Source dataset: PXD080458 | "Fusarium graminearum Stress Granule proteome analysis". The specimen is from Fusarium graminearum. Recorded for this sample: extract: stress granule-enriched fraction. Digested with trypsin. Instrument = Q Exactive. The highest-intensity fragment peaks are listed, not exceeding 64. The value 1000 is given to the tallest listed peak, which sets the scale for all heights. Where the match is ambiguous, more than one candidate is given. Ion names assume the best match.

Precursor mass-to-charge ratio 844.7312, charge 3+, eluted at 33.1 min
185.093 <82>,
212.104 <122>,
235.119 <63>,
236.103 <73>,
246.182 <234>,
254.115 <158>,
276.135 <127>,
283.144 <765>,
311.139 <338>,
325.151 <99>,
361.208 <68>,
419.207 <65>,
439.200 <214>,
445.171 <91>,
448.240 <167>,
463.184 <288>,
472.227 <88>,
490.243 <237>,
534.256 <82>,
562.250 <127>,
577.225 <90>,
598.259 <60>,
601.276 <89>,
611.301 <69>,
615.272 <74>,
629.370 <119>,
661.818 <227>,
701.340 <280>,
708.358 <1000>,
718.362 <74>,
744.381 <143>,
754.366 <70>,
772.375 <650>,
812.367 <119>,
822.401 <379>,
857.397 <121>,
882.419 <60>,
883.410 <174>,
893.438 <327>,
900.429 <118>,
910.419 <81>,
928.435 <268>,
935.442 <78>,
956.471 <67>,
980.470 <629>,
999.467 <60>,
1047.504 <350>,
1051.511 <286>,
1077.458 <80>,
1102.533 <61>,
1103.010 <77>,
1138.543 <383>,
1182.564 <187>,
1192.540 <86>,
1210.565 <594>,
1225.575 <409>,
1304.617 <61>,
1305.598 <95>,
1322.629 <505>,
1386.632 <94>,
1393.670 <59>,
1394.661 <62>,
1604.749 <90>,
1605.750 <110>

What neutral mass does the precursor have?
First m/z − 1.00728, then × 3: 2531.172 Da.

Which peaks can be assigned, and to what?
246.182 [y2 +VK]; 361.208 [y3 +D]; 448.240 [y4 +S]; 611.301 [y5 +Y]; 708.358 [y6 +P]; 822.401 [y7 +N]; 893.438 [y8 +A]; 980.470 [y9 +S]; 1051.511 [y10 +A]; 1138.543 [y11 +S]; 1225.575 [y12 +S]; 1322.629 [y13 +P]; 661.818 [y13^2]; 1393.670 [y14 +A]; 754.366 [y15^2 +N]; 1604.749 [y16 +P]; 1047.504 [y21^2]; 311.139 [b2 +YF]; 439.200 [b3 +Q]; 857.397 [b7]; 928.435 [b8 +A]; 1210.565 [b11 +PNA]; 1394.661 [b13 +PS]; 1304.617 [y13-H2O]; 1305.598 [y13-NH3]; 1102.533 [y22-H2O^2]; 1103.010 [y22-NH3^2]; 910.419 [b8-H2O]; 283.144 [a2]; 185.093 [internal-PS]; 212.104 [internal-PN]; 235.119 [internal-PH]; 276.135 [internal-FQ]; 419.207 [internal-PPHS]; 463.184 [internal-PYSD]; 490.243 [internal-PPHSA]; 562.250 [internal-PYSDV]; 1605.750 [y16 13C]

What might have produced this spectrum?
  YFQPPHSAPNAPSSASANPYSDVK [near certain]